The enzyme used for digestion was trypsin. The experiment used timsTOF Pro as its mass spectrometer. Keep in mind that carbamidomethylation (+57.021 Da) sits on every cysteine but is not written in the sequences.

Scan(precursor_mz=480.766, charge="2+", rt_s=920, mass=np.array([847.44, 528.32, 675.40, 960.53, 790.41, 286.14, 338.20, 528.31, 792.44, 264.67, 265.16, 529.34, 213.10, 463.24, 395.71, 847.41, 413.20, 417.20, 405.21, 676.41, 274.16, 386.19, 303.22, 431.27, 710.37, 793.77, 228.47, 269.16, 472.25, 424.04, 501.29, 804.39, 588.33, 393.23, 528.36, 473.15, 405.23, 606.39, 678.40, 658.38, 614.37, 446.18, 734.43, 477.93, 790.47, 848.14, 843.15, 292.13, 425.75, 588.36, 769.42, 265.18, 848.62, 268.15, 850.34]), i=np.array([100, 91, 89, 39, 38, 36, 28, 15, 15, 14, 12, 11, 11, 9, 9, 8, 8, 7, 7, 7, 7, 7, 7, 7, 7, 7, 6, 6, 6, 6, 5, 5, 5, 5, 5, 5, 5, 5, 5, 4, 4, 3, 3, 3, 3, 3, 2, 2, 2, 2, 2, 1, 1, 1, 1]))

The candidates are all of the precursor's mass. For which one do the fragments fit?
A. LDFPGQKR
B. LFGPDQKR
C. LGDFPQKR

C fits best. Matched b and y ions per candidate: 3 for A, 3 for B and 10 for C.

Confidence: 99%
Marked peaks:
m/z 847.44: y7
m/z 528.32: y4
m/z 675.40: y5
m/z 960.53: precursor
m/z 790.41: y6
m/z 286.14: b3
m/z 338.20: y5^2+
m/z 264.67: y4^2+
m/z 395.71: y6^2+
m/z 303.22: y2
m/z 431.27: y3
m/z 472.25: precursor-NH3^2+
m/z 658.38: y5-NH3